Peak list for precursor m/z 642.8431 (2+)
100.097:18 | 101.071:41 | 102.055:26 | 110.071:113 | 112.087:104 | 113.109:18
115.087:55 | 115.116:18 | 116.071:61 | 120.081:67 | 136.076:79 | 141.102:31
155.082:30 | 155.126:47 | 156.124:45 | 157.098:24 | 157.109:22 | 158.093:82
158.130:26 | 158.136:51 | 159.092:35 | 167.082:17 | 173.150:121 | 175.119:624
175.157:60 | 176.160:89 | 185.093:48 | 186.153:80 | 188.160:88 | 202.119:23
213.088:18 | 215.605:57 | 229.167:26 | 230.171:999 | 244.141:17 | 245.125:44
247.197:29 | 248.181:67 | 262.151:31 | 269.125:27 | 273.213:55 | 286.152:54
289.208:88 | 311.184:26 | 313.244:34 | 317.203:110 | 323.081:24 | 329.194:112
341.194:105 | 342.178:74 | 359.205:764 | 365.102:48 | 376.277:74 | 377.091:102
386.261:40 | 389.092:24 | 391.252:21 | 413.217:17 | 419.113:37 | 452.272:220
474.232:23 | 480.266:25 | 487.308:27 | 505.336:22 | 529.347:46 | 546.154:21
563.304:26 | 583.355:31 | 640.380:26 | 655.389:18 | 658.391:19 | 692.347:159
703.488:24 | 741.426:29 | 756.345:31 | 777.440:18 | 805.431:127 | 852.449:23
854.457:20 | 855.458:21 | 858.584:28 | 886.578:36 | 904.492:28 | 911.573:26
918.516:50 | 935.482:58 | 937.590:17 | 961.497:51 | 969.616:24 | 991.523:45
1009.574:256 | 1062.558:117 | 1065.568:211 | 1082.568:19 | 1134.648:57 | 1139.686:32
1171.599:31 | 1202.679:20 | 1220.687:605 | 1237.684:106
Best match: [TMT6plex]-SYM[Oxidation]ELLQR (near certain)
Modifications: a TMT 6/10/11-plex tag on the N-terminus and oxidation on M3; Intensity explained: 38%; Cleavages seen: 5 of 7; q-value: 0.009; Species: Homo sapiens; Measured neutral mass: 1283.672 Da; Order not fixed by the main ion series: L5-Q7
Labelled peaks:
| m/z | ion |
|---|---|
| 175.119 | y1 |
| 529.347 | y4 |
| 658.391 | y5 |
| 805.431 | y6 |
| 317.203 | b1 |
| 480.266 | b2 |
| 756.345 | b4 |
| 157.109 | y1-H2O |
| 158.093 | y1-NH3 |
| 286.152 | y2-NH3 |
| 640.380 | y5-H2O |
| 741.426 | y6-CH4SO |
| 904.492 | y7-CH4SO |
| 563.304 | b3-CH4SO |
| 692.347 | b4-CH4SO |
| 918.516 | b6-CH4SO |
| 289.208 | a1 |
| 452.272 | a2 |
| 101.071 | immonium Q |
| 102.055 | immonium E |
| 112.087 | immonium R-NH3 |
| 136.076 | immonium Y |
| 230.171 | intact tag |

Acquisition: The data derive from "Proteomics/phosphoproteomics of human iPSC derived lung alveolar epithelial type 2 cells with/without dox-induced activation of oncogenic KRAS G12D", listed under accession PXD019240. The origin of the sample is Homo sapiens. Proteins were proteolysed with trypsin. Analysis was carried out on Q Exactive HF-X. Peaks come from MaxQuant's processed lists, in which most multiply charged fragments are given as 1+.